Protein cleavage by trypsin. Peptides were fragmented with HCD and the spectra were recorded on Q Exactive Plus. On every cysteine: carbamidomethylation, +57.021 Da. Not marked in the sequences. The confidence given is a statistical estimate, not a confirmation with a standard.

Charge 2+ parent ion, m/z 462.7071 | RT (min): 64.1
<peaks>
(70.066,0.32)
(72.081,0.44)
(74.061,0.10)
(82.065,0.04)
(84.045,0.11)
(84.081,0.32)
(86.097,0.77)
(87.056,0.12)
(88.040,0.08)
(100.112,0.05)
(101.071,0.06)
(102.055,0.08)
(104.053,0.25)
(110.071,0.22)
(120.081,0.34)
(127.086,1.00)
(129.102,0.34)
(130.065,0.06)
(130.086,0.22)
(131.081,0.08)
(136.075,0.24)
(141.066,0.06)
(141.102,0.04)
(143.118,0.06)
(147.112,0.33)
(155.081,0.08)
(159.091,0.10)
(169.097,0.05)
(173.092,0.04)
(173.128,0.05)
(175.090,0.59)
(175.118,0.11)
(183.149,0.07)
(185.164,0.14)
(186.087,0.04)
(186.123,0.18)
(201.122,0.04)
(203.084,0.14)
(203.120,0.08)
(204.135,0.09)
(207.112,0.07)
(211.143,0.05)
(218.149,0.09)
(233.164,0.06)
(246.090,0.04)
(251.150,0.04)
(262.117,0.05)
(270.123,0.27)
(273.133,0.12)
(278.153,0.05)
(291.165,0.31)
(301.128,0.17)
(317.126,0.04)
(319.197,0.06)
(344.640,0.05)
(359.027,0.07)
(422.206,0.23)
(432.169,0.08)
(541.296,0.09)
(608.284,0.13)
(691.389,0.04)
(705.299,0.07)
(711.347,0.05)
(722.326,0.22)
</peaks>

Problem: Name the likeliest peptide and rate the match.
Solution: AMNWMSGK (firm, 99%)

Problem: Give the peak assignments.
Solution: 147.112 is y1 | 204.135 is y2 | 291.165 is y3 | 422.206 is y4 | 608.284 is y5 | 722.326 is y6 | 203.084 is b2 | 317.126 is b3 | 129.102 is y1-H2O | 130.086 is y1-NH3 | 186.123 is y2-H2O | 705.299 is y6-NH3 | 175.090 is a2 | 432.169 is internal MNW | 84.081 is imm. K-NH3 | 87.056 is imm. N | 104.053 is imm. M | 159.091 is imm. W

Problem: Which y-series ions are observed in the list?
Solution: y1, y2, y3, y4, y5 and y6.

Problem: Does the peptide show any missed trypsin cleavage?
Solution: The peptide contains none.